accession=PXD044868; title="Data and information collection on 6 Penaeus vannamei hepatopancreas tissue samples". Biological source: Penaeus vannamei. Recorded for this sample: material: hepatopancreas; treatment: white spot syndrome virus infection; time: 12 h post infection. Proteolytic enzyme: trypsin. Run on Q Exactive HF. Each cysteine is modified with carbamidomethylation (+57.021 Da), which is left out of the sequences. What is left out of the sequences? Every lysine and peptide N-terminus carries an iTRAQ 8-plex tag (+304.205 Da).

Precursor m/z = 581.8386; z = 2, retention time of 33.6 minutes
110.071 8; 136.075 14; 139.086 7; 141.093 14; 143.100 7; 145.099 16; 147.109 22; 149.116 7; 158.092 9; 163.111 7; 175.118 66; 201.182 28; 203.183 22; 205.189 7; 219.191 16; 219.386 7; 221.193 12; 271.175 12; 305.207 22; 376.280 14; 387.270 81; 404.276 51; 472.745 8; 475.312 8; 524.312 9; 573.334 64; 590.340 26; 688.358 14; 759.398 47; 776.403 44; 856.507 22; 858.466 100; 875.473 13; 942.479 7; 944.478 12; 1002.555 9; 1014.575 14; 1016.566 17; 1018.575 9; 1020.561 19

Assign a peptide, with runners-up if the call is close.
VADADVLR
Reliability: high

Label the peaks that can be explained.
y1-NH3	158.092
y1	175.118
y2-NH3	271.175
a1	376.280
y3	387.270
b1	404.276
b2	475.312
y5	573.334
b3	590.340
y6	688.358
y7	759.398
b5	776.403
b6	875.473

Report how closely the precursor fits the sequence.
From the calculated m/z, 581.8403, an error of -2.9 ppm follows.